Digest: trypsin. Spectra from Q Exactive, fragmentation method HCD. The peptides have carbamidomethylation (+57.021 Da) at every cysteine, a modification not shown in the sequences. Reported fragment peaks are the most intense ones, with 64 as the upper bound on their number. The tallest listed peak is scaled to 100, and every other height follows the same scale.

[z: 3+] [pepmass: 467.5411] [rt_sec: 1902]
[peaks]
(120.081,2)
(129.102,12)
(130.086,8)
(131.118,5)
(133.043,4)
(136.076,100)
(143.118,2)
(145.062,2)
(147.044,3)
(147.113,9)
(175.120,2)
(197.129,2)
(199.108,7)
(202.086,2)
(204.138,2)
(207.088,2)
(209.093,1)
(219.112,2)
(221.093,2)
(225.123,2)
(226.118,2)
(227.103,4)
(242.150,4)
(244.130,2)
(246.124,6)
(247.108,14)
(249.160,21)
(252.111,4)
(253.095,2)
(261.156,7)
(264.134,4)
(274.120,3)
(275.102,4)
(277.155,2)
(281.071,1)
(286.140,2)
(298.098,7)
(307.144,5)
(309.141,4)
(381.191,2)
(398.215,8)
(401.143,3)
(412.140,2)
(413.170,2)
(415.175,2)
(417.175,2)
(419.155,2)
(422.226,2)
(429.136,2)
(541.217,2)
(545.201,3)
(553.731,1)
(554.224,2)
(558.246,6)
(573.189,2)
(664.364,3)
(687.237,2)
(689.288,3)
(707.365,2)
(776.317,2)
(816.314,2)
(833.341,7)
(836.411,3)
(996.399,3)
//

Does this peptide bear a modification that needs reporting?
No.

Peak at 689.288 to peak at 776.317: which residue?
Gap: 87.029 | Match: serine (S) | Residue mass: 87.032

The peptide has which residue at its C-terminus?
That is lysine (K).

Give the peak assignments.
129.10 -> y1-H2O | 130.09 -> y1-NH3 | 133.04 -> imm(C(cam)) | 136.08 -> imm(Y) | 145.06 -> internal GS | 147.11 -> y1 | 221.09 -> internal YG | 242.15 -> internal LQ | 244.13 -> y2-NH3 | 249.16 -> a2 | 252.11 -> internal HN | 261.16 -> y2 | 277.16 -> b2 | 298.10 -> internal CH | 381.19 -> y3-NH3 | 398.22 -> y3 | 412.14 -> internal CHN | 417.18 -> y7^2+ | 429.14 -> internal MCH | 541.22 -> y4-NH3 | 553.73 -> y9-H2O^2+ | 554.22 -> y9-NH3^2+ | 558.25 -> y4 | 689.29 -> y5 | 776.32 -> y6 | 816.31 -> y7-NH3 | 833.34 -> y7 | 996.40 -> y8

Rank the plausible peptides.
{"YLQYGSMCHNK": "confident, 99%"}

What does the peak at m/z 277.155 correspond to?
The signal at m/z 277.155 corresponds to b2, namely the first 2 residues (YL), charge 1+.